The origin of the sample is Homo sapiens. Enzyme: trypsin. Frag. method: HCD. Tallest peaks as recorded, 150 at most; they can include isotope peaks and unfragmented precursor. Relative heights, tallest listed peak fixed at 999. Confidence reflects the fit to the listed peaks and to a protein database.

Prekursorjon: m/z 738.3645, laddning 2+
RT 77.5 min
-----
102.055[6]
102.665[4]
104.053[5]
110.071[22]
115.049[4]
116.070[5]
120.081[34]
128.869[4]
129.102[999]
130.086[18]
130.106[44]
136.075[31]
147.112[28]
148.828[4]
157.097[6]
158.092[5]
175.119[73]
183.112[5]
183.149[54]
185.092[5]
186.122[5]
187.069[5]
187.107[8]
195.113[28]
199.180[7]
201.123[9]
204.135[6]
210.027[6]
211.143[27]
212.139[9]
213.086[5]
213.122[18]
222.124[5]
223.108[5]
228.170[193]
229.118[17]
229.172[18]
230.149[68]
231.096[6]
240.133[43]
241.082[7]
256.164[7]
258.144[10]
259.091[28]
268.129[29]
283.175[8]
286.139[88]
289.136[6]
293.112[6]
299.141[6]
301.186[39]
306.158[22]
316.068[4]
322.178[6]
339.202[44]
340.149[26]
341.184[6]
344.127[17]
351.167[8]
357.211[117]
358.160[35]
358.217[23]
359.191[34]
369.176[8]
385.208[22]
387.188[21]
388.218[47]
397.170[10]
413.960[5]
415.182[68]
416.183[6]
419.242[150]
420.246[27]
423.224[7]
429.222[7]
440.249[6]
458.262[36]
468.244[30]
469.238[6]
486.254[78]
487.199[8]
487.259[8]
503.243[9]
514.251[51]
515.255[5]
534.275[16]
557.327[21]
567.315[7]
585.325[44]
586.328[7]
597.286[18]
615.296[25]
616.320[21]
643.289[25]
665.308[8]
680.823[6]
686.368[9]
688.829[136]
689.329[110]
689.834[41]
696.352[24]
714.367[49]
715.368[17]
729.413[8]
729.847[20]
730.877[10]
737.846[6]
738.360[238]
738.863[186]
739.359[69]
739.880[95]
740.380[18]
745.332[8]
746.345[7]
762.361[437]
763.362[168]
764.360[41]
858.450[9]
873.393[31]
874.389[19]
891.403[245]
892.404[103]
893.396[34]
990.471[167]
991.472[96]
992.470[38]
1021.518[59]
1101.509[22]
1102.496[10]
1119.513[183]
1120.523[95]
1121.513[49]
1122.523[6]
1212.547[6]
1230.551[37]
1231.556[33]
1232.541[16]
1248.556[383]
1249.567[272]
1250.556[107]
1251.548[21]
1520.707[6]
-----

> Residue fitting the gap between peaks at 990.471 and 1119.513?
It works out to 129.042, which fits glutamate (E) (residue mass 129.043).

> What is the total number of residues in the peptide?
12 amino acid residues.

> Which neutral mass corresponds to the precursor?
(m/z − 1.00728) × 2 = 1474.714 Da.

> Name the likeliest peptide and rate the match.
VKEEVEPMDIMR (confidence 99%)

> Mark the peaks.
102.055	imm. E
104.053	imm. M
158.092	y1-NH3+
175.119	y1+
201.123	int EV-CO
211.143	b2-NH3+
228.170	b2+
229.118	int EV
229.172	b2+ iso1
230.149	int KE-CO
231.096	int EE-CO
240.133	int KE-H2O
241.082	int EE-H2O
258.144	int KE
259.091	int EE
289.136	y2-NH3+
306.158	y2+
339.202	b3-H2O+
340.149	int EEV-H2O
344.127	int PMD
357.211	b3+
358.160	int EEV
358.217	b3+ iso1
369.176	int KEE-H2O
387.188	int KEE
419.242	y3+
420.246	y3+ iso1
458.262	a4+
468.244	b4-H2O+
486.254	b4+
487.199	int EEVE
487.259	b4+ iso1
557.327	a5+
567.315	b5-H2O+
585.325	b5+
586.328	b5+ iso1
665.308	y5+
686.368	a6+
688.829	y11++
689.329	y11++ iso1
689.834	y11++ iso2
696.352	b6-H2O+
714.367	b6+
715.368	b6+ iso1
729.847	precursor-NH3++
738.360	precursor++
738.863	precursor++ iso1
739.359	precursor++ iso2
745.332	y6-NH3+
762.361	y6+
763.362	y6+ iso1
764.360	y6+ iso2
873.393	y7-H2O+
874.389	y7-H2O+ iso1
891.403	y7+
892.404	y7+ iso1
990.471	y8+
991.472	y8+ iso1
992.470	y8+ iso2
1101.509	y9-H2O+
1102.496	y9-NH3+
1119.513	y9+
1120.523	y9+ iso1
1230.551	y10-H2O+
1231.556	y10-H2O+ iso1
1248.556	y10+
1249.567	y10+ iso1

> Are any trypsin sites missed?
Cleavage was missed after K2, for a total of 1.

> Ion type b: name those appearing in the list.
b2, b3, b4, b5 and b6.

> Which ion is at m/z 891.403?
The ion y7+ accounts for m/z 891.403: the last 7 residues (EPMDIMR), charge 1+.